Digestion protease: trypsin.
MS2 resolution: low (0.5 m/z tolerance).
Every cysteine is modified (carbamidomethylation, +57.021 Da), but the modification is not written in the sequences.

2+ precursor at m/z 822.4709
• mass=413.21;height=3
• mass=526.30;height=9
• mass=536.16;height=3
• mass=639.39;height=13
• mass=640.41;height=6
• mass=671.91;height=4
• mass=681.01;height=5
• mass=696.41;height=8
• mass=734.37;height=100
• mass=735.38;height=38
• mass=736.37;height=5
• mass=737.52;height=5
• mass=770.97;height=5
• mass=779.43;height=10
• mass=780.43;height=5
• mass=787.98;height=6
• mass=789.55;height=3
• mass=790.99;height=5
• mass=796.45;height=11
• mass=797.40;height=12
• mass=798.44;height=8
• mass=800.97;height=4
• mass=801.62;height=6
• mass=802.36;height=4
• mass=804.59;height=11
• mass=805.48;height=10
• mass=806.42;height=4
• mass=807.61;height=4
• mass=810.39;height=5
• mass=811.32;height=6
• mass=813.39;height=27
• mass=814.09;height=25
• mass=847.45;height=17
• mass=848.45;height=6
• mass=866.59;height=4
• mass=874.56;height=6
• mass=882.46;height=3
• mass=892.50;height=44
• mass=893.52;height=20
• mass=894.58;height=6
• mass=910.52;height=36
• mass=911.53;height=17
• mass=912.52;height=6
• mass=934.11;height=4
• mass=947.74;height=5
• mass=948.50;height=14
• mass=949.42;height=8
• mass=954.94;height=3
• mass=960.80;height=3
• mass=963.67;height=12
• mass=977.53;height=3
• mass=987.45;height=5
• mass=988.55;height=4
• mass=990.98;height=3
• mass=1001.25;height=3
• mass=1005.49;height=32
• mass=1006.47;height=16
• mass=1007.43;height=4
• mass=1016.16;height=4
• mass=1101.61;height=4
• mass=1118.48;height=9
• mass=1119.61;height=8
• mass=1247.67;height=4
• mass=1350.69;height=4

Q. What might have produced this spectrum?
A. GIILEIGTLPTNQFK
How sure: secure

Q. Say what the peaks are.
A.
ion	m/z
y(4)	536.16
y(6)	734.37
y(7)	847.45
y(8)	948.50
y(9)	1005.49
y(10)	1118.48
y(11)	1247.67
y(12)++	681.01
y(13)++	737.52
b(5)	526.30
b(6)	639.39
b(7)	696.41
b(8)	797.40
b(9)	910.52
b(13)	1350.69
y(9)-H2O	987.45
y(10)-NH3	1101.61
b(8)-H2O	779.43
b(9)-H2O	892.50
p-H2O++	813.39
b(6) iso1	640.41
y(6) iso1	735.38
b(8)-H2O iso1	780.43
y(7) iso1	848.45
b(9)-H2O iso1	893.52
b(9) iso1	911.53
y(8) iso1	949.42
y(9) iso1	1006.47
y(10) iso1	1119.61

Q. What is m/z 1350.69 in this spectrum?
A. What appears at m/z 1350.69 is b(13), namely the first 13 residues (GIILEIGTLPTNQ), charge 1+.

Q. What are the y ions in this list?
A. y4, y6, y7, y8, y9, y10, y11, y12 and y13.

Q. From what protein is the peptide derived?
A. Ras GTPase-activating-like protein IQGAP1 (A0A8W8HRH0), residues 1571 to 1585; the same sequence is also encoded elsewhere (other genes: 3).

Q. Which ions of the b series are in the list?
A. b5, b6, b7, b8, b9 and b13.